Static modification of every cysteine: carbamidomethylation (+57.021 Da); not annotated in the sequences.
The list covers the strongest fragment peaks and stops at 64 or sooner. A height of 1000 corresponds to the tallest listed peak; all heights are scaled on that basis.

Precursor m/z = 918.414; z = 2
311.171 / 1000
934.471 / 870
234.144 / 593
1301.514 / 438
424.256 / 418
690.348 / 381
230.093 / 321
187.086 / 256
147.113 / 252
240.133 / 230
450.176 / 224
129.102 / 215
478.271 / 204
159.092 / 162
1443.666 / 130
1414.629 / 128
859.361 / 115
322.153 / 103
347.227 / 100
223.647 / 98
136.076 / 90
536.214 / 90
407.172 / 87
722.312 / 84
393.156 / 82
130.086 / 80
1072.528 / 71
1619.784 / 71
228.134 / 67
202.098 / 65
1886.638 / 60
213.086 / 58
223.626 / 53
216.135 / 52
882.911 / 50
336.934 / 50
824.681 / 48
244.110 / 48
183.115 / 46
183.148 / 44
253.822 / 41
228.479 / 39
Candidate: (carb)-WYGWEHPFPDMLSK
Certainty: 0.90
Modifications: carbamylation on the N-terminus | Calculated monoisotopic mass: 1834.8137 Da | Taxon: Nitrososphaera viennensis | Measured neutral mass: 1834.813 Da | Stretches of unproven order: W4-H6, P7-F8, P9-D10
Fragment ions:
311.171 / 1000 = ?
934.471 / 870 = y8
234.144 / 593 = y2
1301.514 / 438 = ?
424.256 / 418 = ?
690.348 / 381 = y6
230.093 / 321 = b1
187.086 / 256 = ?
147.113 / 252 = y1
240.133 / 230 = ?
450.176 / 224 = b3
129.102 / 215 = y1-H2O
478.271 / 204 = y4
159.092 / 162 = Imm-W
1443.666 / 130 = y12
1414.629 / 128 = ?
859.361 / 115 = ?
322.153 / 103 = ?
347.227 / 100 = y3
223.647 / 98 = ?
136.076 / 90 = Imm-Y
536.214 / 90 = YGWE internal
407.172 / 87 = YGW internal
722.312 / 84 = ?
393.156 / 82 = b2
130.086 / 80 = y1-NH3
1072.528 / 71 = ?
1619.784 / 71 = ?
228.134 / 67 = ?
202.098 / 65 = a1
1886.638 / 60 = ?
213.086 / 58 = PD internal
223.626 / 53 = ?
216.135 / 52 = y2-H2O
882.911 / 50 = ?
336.934 / 50 = ?
824.681 / 48 = ?
244.110 / 48 = GW internal
183.115 / 46 = ?
183.148 / 44 = ?
253.822 / 41 = ?
228.479 / 39 = ?

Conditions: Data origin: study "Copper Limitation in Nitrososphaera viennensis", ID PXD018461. The sample comes from Nitrososphaera viennensis EN76. The study examines how the soil ammonia-oxidizing archaeon Nitrososphaera viennensis responds to copper limitation induced by the chelator TETA. Transcriptomics compared copper-limited and copper-replete cultures. Proteomics covered only two copper-limited cultures harvested on day 13, with no control proteomes. The proteins were cleaved with trypsin. The peptides were measured on Q Exactive Plus. Multiply charged fragments may be listed at their singly charged m/z, since the data were charge-deconvoluted.